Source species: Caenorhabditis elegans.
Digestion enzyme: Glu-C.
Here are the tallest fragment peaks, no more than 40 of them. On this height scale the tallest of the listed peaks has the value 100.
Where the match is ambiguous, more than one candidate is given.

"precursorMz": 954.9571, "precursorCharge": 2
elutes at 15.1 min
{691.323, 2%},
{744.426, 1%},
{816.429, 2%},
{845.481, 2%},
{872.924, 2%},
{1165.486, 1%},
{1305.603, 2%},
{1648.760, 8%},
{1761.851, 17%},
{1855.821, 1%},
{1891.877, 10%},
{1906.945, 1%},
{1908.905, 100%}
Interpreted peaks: 691.323 y6 | 1165.486 y10 | 744.426 b7 | 845.481 b8 +T | 1305.603 b12 | 1648.760 b15 +QTN | 1761.851 b16 +L | 872.924 b16-NH3++ | 1908.905 prec
Peptide: KSLQSSLTDEESQTNLE - 90%
PTMs: none
Molecular formula: C77H129N21O35
Mass error: +1.9 ppm
Explained intensity: 91%
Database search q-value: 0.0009
Species: Caenorhabditis elegans
Observed mass: 1907.900 Da
Residues the ladder does not order: K1-L7, D9-E11, Q13-N15